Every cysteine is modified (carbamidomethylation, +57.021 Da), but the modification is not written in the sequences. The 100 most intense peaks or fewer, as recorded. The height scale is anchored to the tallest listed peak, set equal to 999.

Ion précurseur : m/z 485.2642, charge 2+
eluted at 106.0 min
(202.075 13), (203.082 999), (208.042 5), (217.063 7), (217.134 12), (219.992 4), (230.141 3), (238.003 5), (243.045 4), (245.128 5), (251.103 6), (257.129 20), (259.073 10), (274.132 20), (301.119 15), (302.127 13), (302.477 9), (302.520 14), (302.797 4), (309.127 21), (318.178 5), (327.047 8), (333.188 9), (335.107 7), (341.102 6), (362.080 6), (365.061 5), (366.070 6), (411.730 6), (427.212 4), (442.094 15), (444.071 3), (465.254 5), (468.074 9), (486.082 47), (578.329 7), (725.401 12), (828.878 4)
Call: FPFLFNGK
Probability: 0.50
Not ruled out: FPFIFNGK 0.10
These differ only by I and L, which have the same mass.
Neutral mass: 968.514 Da
Fragment annotation, taking the likeliest candidate:
ion	m/z
a2	217.134
b2	245.128
y3	318.178
y7 2+	411.730
y4	465.254
y5	578.329
y6	725.401

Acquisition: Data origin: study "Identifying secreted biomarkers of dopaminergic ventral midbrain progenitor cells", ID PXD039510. Origin (species): Homo sapiens. Cleaved with trypsin. The peptide ions were fragmented by HCD.